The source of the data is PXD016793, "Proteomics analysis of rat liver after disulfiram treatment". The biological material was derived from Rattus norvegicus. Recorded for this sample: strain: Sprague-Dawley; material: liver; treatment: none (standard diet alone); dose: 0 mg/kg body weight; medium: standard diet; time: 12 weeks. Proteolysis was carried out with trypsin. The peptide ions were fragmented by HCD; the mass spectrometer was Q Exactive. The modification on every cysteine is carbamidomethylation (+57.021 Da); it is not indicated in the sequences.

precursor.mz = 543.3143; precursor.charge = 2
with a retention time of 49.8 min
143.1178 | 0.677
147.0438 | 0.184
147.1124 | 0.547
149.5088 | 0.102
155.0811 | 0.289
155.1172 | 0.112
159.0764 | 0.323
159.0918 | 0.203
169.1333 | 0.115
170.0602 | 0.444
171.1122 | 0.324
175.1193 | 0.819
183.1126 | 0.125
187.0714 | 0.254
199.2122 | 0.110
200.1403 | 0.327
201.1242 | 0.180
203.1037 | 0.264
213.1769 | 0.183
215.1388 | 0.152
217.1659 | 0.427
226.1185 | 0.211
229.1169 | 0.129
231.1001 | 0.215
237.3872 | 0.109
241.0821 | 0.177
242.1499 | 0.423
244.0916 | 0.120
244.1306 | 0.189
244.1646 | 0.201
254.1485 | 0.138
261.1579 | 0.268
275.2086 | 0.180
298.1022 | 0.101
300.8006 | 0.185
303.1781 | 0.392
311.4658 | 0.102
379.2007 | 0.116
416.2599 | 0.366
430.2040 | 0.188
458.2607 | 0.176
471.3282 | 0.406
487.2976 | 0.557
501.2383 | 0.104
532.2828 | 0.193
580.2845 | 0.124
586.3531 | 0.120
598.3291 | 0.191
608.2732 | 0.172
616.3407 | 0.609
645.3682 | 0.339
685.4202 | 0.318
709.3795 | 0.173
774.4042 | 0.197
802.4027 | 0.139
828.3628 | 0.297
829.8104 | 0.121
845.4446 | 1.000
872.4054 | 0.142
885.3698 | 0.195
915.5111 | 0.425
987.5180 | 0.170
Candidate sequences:
* GLTEVDPVKK (very high, 99%)
Theoretical neutral mass: 1084.6128 Da; Precursor error: +1.1 ppm; Matched intensity: 22%; Bond coverage: 6 of 9; Measured neutral mass: 1084.614 Da; Stretches of unproven order: G1-L2, T3-E4, P7-V8
Peak identities:
a2	143.1178
y1	147.1124
b2	171.1122
a3	244.1646
b3-18	254.1485
y2	275.2086
y8^2+	458.2607
y4	471.3282
y5	586.3531
y6	685.4202
y8	915.5111